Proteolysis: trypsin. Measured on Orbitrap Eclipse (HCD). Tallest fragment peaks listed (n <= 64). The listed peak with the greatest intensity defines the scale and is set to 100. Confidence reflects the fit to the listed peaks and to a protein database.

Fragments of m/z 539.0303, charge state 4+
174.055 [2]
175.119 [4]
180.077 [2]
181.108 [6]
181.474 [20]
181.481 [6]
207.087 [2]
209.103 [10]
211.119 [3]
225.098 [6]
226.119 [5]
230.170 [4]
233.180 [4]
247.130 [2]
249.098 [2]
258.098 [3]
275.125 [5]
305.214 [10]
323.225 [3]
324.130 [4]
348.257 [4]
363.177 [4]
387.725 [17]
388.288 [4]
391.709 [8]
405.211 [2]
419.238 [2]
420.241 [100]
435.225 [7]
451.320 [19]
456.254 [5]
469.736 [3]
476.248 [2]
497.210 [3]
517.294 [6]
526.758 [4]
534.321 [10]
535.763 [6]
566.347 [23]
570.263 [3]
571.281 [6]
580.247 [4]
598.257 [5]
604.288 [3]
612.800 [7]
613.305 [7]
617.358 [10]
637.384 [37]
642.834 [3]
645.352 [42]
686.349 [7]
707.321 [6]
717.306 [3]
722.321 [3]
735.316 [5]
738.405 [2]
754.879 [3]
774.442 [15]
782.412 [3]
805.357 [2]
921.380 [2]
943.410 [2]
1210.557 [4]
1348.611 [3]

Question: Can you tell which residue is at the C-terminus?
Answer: Lysine (K)

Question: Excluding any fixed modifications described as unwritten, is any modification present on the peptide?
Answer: Yes. Reportable: a TMTpro tag on the N-terminus and a TMTpro tag on K14.

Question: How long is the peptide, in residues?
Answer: Its length is 14 residues.

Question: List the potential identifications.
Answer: [TMTpro]-DPQHSSNATHHADK[TMTpro]
Certainty: 0.99

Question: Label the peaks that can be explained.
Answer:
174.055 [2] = ?
175.119 [4] = ?
180.077 [2] = ?
181.108 [6] = internal HA-CO
181.474 [20] = ?
181.481 [6] = ?
207.087 [2] = internal HS-H2O
209.103 [10] = internal HA
211.119 [3] = ?
225.098 [6] = internal HS
226.119 [5] = internal PQ
230.170 [4] = ?
233.180 [4] = ?
247.130 [2] = internal HH-CO
249.098 [2] = ?
258.098 [3] = ?
275.125 [5] = internal HH
305.214 [10] = whole tag
323.225 [3] = ?
324.130 [4] = internal HAD
348.257 [4] = ?
363.177 [4] = internal PQH
387.725 [17] = y(4)++
388.288 [4] = ?
391.709 [8] = b(4)++
405.211 [2] = ?
419.238 [2] = ?
420.241 [100] = b(1)
435.225 [7] = b(5)++
451.320 [19] = y(1)
456.254 [5] = y(5)++
469.736 [3] = b(6)-H2O++
476.248 [2] = ?
497.210 [3] = ?
517.294 [6] = b(2)
526.758 [4] = b(7)-H2O++
534.321 [10] = ?
535.763 [6] = b(7)++
566.347 [23] = y(2)
570.263 [3] = ?
571.281 [6] = b(8)++
580.247 [4] = ?
598.257 [5] = ?
604.288 [3] = ?
612.800 [7] = b(9)-H2O++
613.305 [7] = b(9)-H2O++ 13C
617.358 [10] = a(3)
637.384 [37] = y(3)
642.834 [3] = y(9)++
645.352 [42] = b(3)
686.349 [7] = y(10)++
707.321 [6] = ?
717.306 [3] = ?
722.321 [3] = ?
735.316 [5] = ?
738.405 [2] = ?
754.879 [3] = y(11)++
774.442 [15] = y(4)
782.412 [3] = b(4)
805.357 [2] = ?
921.380 [2] = ?
943.410 [2] = ?
1210.557 [4] = ?
1348.611 [3] = ?

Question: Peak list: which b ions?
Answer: b1, b2, b3, b4, b5, b7 and b8.

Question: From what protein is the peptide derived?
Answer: Anion exchange protein (Slc4a4, E9Q8N8, Mus musculus), residues 1036 to 1049.